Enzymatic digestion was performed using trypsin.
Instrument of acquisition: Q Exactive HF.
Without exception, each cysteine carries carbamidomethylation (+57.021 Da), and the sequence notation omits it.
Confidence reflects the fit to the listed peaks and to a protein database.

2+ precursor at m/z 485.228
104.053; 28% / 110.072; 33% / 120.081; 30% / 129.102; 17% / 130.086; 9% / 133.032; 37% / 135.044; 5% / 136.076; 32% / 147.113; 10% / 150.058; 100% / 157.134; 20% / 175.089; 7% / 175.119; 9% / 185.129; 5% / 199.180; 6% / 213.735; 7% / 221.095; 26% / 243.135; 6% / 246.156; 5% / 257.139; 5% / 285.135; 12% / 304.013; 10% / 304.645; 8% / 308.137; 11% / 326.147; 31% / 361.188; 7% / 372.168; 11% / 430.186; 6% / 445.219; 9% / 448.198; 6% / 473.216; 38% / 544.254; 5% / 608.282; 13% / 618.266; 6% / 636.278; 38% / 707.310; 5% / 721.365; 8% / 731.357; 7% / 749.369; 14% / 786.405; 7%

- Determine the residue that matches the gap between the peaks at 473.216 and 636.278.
  It works out to 163.062, which fits tyrosine (Y) (residue mass 163.063).

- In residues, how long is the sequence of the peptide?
  Residues: 8.

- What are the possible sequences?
  TSHFYLAM
How sure: 99%

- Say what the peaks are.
  150.058 (y1), 221.095 (y2), 326.147 (b3), 473.216 (b4), 636.278 (b5), 749.369 (b6), 308.137 (b3-H2O), 618.266 (b5-H2O), 731.357 (b6-H2O), 445.219 (a4), 608.282 (a5), 721.365 (a6), 157.134 (int(LA-CO)), 185.129 (int(LA)), 257.139 (int(HF-CO)), 285.135 (int(HF)), 372.168 (int(SHF)), 448.198 (int(HFY)), 104.053 (M immonium), 110.072 (H immonium), 120.081 (F immonium), 136.076 (Y immonium)

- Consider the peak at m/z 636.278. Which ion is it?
  That's b5 at m/z 636.278, in other words the first 5 residues (TSHFY), charge 1+.